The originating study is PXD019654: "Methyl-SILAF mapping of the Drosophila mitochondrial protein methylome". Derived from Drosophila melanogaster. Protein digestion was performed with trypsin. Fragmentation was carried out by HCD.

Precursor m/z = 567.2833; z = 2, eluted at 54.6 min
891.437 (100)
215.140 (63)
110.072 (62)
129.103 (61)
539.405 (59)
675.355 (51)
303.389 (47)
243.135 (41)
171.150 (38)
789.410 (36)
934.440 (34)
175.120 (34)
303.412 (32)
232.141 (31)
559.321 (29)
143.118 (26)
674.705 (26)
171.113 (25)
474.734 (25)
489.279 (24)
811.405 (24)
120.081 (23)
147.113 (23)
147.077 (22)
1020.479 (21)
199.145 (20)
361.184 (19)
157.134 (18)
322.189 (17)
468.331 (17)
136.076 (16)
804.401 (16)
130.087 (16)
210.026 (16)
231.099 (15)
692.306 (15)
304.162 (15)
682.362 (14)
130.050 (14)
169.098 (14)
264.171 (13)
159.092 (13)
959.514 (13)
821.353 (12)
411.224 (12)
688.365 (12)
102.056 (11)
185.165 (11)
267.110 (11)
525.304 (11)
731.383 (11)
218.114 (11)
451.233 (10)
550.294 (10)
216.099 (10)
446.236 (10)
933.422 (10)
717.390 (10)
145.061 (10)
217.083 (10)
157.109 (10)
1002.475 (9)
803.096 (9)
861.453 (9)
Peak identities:
  175.120 y1 +R
  232.141 y2 +G
  361.184 y3 +E
  489.279 y4 +K
  675.355 y5 +W
  804.401 y6 +E
  891.437 y7 +S
  1020.479 y8 +E
  243.135 b2 +IE
  157.109 y1-H2O
  1002.475 y8-H2O
  215.140 a2
  102.056 imm. E
  159.092 imm. W
Top hit: IESEWKEGR
Estimated confidence: confident, 99%
PTMs: none | Molecular formula: C49H76N14O17 | Monoisotopic mass: 1132.5513 Da | Share of listed intensity explained: 30% | Bond coverage: 8 of 8 | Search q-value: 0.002 | Source protein: ATP synthase subunit b, mitochondrial (ATPsynB, Q94516) | Taxon: Drosophila melanogaster | Observed mass: 1132.552 Da